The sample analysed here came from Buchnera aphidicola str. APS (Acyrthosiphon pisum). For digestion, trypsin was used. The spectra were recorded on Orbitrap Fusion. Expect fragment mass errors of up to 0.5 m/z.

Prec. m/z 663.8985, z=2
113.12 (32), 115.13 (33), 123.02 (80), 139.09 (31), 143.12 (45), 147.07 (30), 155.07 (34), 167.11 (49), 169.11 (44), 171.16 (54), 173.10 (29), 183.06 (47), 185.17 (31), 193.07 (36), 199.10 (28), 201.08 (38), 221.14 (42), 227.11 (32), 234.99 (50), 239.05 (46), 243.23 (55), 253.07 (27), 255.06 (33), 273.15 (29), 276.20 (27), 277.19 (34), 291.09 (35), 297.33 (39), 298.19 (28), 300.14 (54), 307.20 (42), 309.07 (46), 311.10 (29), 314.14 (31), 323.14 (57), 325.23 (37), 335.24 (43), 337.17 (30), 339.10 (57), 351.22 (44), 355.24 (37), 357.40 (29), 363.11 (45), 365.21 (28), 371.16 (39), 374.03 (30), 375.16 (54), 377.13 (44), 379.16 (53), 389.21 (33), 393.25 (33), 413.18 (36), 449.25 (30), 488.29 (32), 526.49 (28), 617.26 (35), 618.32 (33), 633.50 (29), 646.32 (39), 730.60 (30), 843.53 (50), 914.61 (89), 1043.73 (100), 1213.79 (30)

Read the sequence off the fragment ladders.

A neutral mass of 1325.782 Da follows from the precursor at m/z 663.8985 with charge 2+.

y fragments, read from the C-terminus, starting with one water and one proton (19.018):
y1 147.07: +128.05 = K/Q
y2 276.20: +129.13 = E
y3 389.21: +113.01 = L/I
y4 488.29: +99.08 = V
y5 617.26: +128.97 = E
y6 730.60: +113.34 = L/I
y7 843.53: +112.93 = L/I
y8 914.61: +71.08 = A
y9 1043.73: +129.12 = E
y11 1213.79: +170.06 = tentatively A + V, or G + L/I, order unknown
End of the y ladder to MH+: 113.00 = L/I

b series, N-terminal end first, starting from the mass of a proton (1.007):
b2 171.16: +170.15 = tentatively A + V, or G + L/I, order unknown
b4 413.18: +242.02 = tentatively E + L/I, or K/Q + N, order unknown

The complement of y 1213.79 lies 57.15 from b 171.16: G
The complement of y 1043.73 lies 112.91 from b 171.16: L/I

The peptide assignment is IGIEALLEVLEK, for which the calculated mass is 1325.781 Da. The ladders do not distinguish L from I or K from Q.

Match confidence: 99%
Peak labels: y9 = 1043.73, y8 = 914.61, b2 = 171.16, y7 = 843.53, a2 = 143.12, b4 = 413.18, y5 = 617.26, y3 = 389.21, y4 = 488.29, y1 = 147.07, y6 = 730.60, y11 = 1213.79, y2 = 276.20